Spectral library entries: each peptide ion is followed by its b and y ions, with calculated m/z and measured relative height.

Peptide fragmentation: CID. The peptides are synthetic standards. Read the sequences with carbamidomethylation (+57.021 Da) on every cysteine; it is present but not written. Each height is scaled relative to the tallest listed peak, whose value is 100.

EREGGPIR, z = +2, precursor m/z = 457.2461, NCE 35
175.119(77) = y1
221.642(2) = y4^2
236.611(1) = b4^2
250.153(9) = y5^2
265.122(2) = b5^2
286.151(16) = b2
288.203(4) = y2
370.190(16) = b7^2
385.256(20) = y3
392.725(68) = y7^2
415.194(20) = b3
442.277(100) = y4
472.215(14) = b4
499.299(60) = y5
529.237(22) = b5
626.289(17) = b6
628.341(59) = y6
739.373(74) = b7
784.442(4) = y7

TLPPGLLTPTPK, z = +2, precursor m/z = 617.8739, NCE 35
215.139(1) = b2
244.166(1) = y2
312.192(1) = b3
345.213(1) = y3
385.245(1) = y7^2
409.245(1) = b4
442.266(1) = y4
462.282(1) = y9^2
466.266(1) = b5
510.808(100) = y10^2
543.314(1) = y5
567.350(1) = y11^2
579.350(1) = b6
656.398(1) = y6
692.434(1) = b7
769.482(1) = y7
793.482(1) = b8
826.503(1) = y8
890.535(1) = b9
923.556(1) = y9
991.582(1) = b10
1020.609(4) = y10
1088.635(1) = b11

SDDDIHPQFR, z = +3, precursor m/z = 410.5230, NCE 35
175.119(21) = y1
203.066(49) = b2
225.627(1) = y3^2
274.153(14) = y4^2
318.093(8) = b3
322.187(1) = y2
342.135(3) = b6^2
342.682(19) = y5^2
390.662(1) = b7^2
399.224(100) = y6^2
433.120(18) = b4
450.246(1) = y3
454.691(1) = b8^2
456.738(19) = y7^2
528.225(2) = b9^2
546.204(1) = b5
547.299(27) = y4
571.765(68) = y9^2
683.263(3) = b6
684.358(3) = y5
797.442(1) = y6
908.374(1) = b8

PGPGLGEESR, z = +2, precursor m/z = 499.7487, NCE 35
155.081(3) = b2
175.119(1) = y1
252.134(1) = b3
262.151(14) = y2
289.132(1) = y5^2
309.156(3) = b4
345.674(1) = y6^2
374.185(1) = y7^2
391.194(3) = y3
422.712(100) = y8^2
451.222(16) = y9^2
479.261(2) = b6
520.236(3) = y4
577.258(29) = y5
608.304(2) = b7
690.342(6) = y6
737.346(9) = b8
747.363(6) = y7
824.378(1) = b9
844.416(11) = y8
901.437(8) = y9

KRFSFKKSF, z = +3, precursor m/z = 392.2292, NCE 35
143.105(1) = b2^2
166.086(9) = y1
191.110(1) = y3^2
216.640(1) = b3^2
253.118(5) = y2
255.158(1) = y4^2
260.156(1) = b4^2
285.203(1) = b2
328.692(4) = y5^2
333.690(2) = b5^2
372.208(4) = y6^2
381.213(100) = y3
397.737(2) = b6^2
432.272(2) = b3
445.742(3) = y7^2
461.785(24) = b7^2
509.308(5) = y4
523.793(6) = y8^2
656.377(1) = y5
666.372(1) = b5
743.409(1) = y6
794.467(3) = b6
890.477(1) = y7